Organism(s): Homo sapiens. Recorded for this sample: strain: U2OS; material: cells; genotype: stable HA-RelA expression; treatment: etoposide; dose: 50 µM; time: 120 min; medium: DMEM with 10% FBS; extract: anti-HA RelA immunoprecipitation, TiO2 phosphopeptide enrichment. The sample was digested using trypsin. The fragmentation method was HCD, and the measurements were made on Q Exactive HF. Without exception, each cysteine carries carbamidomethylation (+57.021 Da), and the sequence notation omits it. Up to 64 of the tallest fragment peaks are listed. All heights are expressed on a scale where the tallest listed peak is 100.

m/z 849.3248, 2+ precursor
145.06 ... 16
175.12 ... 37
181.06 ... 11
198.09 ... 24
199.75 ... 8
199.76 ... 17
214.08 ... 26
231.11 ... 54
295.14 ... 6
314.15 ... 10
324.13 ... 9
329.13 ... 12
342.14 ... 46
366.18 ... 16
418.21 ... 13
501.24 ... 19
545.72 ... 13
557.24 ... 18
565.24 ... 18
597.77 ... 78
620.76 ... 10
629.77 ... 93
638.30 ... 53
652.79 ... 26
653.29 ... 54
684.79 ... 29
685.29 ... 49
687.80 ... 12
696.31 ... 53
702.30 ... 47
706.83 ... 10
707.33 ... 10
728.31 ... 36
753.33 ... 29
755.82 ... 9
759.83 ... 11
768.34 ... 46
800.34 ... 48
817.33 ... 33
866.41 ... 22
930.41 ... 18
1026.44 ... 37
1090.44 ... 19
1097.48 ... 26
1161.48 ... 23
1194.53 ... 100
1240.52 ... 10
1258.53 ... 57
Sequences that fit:
#1 SGS(+79.97)QPACLDHM(+15.99)QDR (98%)
Mods: phosphorylation on S3 and oxidation on M11; Chemical formula: C62H101N22O28PS2; Theoretical neutral mass: 1696.6335 Da; Share of listed intensity explained: 74%; Cleavages seen: 10 of 13; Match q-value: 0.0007
Annotated peaks: y10-64 1194.53, y10^2+ 629.77, y10-64^2+ 597.77, y10 1258.53, y5-64 638.30, y11-17^2+ 685.29, prec-98^2+ 800.34, y5 702.30, b4-98 342.14, y1 175.12, y8-64 1026.44, y12-98^2+ 728.31, y6 817.33, y11-18^2+ 684.79, y6-64 753.33, y9-64 1097.48, b3-98 214.08, y9 1161.48, y7-64 866.41, y8 1090.44, y4-64 501.24, int. PACLD 557.24, y7 930.41, y4 565.24, b2 145.06, int. LDH 366.18, y3 418.21, y8^2+ 545.72, int. PAC 329.13, y10-18 1240.52, y10-18^2+ 620.76